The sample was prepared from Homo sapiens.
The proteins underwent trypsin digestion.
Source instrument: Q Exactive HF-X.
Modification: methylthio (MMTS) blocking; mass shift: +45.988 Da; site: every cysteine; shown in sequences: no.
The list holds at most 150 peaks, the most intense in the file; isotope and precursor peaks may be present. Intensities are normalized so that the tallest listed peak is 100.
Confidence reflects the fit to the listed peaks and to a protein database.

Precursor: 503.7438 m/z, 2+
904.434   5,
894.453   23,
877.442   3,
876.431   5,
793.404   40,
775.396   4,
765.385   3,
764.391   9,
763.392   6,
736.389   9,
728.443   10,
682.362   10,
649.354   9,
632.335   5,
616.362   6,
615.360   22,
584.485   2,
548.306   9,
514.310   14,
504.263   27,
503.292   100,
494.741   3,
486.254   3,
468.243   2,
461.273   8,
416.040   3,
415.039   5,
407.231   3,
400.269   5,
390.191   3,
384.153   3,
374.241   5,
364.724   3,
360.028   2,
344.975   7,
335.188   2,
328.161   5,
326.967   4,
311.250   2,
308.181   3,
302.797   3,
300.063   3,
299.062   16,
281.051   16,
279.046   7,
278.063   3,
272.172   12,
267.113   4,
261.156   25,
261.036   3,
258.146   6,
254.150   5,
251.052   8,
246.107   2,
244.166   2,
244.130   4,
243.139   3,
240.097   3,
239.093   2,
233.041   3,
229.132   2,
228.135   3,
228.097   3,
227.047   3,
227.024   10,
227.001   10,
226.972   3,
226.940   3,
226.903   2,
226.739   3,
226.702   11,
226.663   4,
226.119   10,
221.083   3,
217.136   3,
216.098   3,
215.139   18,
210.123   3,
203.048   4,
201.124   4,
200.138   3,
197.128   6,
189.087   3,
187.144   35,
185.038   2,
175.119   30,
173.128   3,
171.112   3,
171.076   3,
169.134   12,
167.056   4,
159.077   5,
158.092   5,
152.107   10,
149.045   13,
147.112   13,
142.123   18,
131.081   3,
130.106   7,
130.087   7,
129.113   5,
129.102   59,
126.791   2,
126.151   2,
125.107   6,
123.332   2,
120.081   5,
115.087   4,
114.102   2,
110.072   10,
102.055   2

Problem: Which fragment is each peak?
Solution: 175.119 y1 +R | 272.172 y2 +P | 400.269 y3 +K | 514.310 y4 +N | 615.360 y5 +T | 308.181 y5++ | 728.443 y6 +L | 364.724 y6++ | 279.046 b2 +EC | 158.092 y1-NH3 | 261.036 b2-H2O | 102.055 a1 | 251.052 a2 | 494.741 p-H2O++ | 129.113 R immonium | 616.362 y5 M+1

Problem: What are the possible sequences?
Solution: ECLTNKPR (0.99)

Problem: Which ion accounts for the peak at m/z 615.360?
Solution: m/z 615.360 = y5; the last 5 residues (TNKPR), charge 1+.

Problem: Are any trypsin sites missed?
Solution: None present.